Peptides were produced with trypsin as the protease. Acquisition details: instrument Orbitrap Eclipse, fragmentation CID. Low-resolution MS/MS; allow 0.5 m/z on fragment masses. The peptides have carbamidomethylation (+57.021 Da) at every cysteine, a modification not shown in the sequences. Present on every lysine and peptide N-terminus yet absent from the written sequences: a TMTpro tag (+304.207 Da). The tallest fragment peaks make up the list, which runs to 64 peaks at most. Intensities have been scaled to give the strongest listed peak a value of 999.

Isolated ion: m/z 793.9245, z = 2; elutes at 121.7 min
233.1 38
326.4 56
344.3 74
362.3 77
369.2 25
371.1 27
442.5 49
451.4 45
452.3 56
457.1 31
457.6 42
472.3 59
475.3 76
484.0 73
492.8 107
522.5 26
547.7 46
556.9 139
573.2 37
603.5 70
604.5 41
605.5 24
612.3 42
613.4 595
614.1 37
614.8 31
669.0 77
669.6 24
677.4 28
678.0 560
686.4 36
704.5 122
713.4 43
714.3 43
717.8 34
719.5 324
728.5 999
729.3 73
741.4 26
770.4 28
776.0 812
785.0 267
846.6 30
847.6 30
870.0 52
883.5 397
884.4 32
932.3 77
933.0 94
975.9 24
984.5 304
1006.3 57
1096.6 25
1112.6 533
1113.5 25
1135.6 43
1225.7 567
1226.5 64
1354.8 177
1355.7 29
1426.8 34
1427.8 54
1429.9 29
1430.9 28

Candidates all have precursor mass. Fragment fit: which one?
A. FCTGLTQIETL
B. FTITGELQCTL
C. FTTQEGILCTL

Chosen: A (FCTGLTQIETL).

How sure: almost certain, 99%
Matched peaks:
b8: 1225.7
b7: 1112.6
b5: 883.5
b6: 984.5
precursor-H2O^2+: 785.0
b9: 1354.8
y6: 704.5
y3: 362.3
y4: 475.3
y3-H2O: 344.3
y5: 603.5
b8 13C: 1226.5
b1: 452.3
a10: 1427.8
b3: 713.4
y10: 1135.6
b2: 612.3
y2: 233.1
y6-H2O: 686.4
b5 13C: 884.4
b9 13C: 1355.7
b4: 770.4
b7 13C: 1113.5